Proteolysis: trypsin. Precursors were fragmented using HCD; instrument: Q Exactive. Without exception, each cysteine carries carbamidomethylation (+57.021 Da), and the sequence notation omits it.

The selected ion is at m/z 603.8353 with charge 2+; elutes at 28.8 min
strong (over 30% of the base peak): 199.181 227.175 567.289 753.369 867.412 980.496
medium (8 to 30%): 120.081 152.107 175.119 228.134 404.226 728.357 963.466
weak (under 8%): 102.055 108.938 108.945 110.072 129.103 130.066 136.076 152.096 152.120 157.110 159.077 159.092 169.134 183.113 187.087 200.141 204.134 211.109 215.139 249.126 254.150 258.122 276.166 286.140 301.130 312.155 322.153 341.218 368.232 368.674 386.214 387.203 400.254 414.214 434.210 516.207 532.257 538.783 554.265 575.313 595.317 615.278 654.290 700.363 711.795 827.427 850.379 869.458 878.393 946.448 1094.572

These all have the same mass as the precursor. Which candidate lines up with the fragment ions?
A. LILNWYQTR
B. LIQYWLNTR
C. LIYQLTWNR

LILNWYQTR (A).

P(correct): 99%
Fragment assignments: 175.12 (y1), 276.17 (y2), 404.23 (y3), 567.29 (y4), 753.37 (y5), 867.41 (y6), 434.21 (y6^2+), 980.50 (y7), 227.18 (b2), 157.11 (y1-H2O), 386.21 (y3-H2O), 387.20 (y3-NH3), 368.67 (y5-NH3^2+), 850.38 (y6-NH3), 963.47 (y7-NH3), 538.78 (y8-NH3^2+), 199.18 (a2), 595.32 (precursor-NH3^2+), 200.14 (internal-LN-CO), 228.13 (internal-LN), 301.13 (internal-NW), 341.22 (internal-ILN), 414.21 (internal-LNW), 136.08 (imm. Y), 159.09 (imm. W)